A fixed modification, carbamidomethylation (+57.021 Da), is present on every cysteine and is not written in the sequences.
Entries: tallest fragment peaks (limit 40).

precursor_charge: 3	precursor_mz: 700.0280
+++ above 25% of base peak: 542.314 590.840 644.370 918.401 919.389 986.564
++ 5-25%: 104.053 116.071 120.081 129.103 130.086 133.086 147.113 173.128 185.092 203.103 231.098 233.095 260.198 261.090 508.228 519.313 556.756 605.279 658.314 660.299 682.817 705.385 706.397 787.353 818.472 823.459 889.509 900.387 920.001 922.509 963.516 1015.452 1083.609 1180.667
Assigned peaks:
ion	m/z
y1	147.113
y5	519.313
y6	705.385
y7	818.472
y8	889.509
y9	986.564
y10	1083.609
y10^2+	542.314
y11	1180.667
y11^2+	590.840
b2	261.090
b8	918.401
b9	1015.452
b9^2+	508.228
b10^2+	556.756
b11^2+	605.279
y1-18	129.103
y1-17	130.086
y2-17^2+	116.071
b8-18	900.387
a2	233.095
TT-18 internal	185.092
TT internal	203.103
imm. M	104.053
Peptide: MELDRSADPPPAIWVATTK (confidence 99%)
PTMs: none
Chemical formula: C93H148N24O29S
Calculated mass: 2097.0565 Da
Backbone bonds with an ion: 9 of 18
Taxon: Homo sapiens
Precursor neutral mass: 2097.062 Da
Residues the ladder does not order: M1-E2, L3-D8, V15-T18

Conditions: Organism of origin: Homo sapiens. Experimental condition: material: colorectal tissue, microdissected cells (FFPE); clinical group: adenoma. The proteins were cleaved with trypsin. Fragmentation type: HCD.